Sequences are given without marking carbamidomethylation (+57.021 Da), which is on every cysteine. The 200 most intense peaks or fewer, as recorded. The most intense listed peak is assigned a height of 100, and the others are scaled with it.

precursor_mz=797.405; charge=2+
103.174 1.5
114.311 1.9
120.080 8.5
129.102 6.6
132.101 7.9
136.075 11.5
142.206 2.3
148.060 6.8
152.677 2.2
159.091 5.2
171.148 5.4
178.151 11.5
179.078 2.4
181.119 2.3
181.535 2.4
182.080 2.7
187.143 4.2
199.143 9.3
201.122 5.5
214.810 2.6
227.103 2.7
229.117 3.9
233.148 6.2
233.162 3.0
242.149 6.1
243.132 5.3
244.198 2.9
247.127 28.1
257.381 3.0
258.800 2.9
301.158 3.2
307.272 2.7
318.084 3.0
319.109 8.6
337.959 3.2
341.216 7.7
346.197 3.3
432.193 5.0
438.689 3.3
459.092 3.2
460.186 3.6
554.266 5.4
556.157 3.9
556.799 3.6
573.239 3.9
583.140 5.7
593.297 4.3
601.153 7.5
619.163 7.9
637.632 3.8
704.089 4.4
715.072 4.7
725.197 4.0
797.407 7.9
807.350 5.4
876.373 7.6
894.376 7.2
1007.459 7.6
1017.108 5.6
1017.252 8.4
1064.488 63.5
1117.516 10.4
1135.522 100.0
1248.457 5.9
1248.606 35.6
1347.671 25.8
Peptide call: DAKEYAESIGAIVVE
Certainty: high
Modifications: none
Calculated mass: 1592.7934 Da
Explained intensity: 63%
Measured neutral mass: 1592.795 Da
Residues whose order the peaks leave open: D1-E7
Fragment assignments:
m/z 136.075: Imm-Y
m/z 148.060: y1
m/z 171.148: internal-VV-CO
m/z 199.143: internal-VV
m/z 201.122: internal-SI
m/z 229.117: y2-H2O
m/z 242.149: internal-IGA
m/z 247.127: y2
m/z 341.216: internal-GAIV
m/z 346.197: y3
m/z 438.689: b8-H2O²⁺
m/z 807.350: b7
m/z 876.373: b8-H2O
m/z 894.376: b8
m/z 1007.459: b9
m/z 1064.488: b10
m/z 1117.516: b11-H2O
m/z 1135.522: b11
m/z 1248.606: b12
m/z 1347.671: b13

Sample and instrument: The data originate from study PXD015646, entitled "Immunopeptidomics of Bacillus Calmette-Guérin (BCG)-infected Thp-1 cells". Sample conditions: organism: Homo sapiens infected with Mycobacterium bovis BCG; strain: THP-1; material: macrophage-like cells (PMA-differentiated); treatment: infection with BCG-GFP; extract: HLA class I-bound peptides (W6/32 immunoprecipitation); fraction: pooled odd HPLC fractions. Enzyme field: none; sample not digested. Spectra from Orbitrap Fusion Lumos.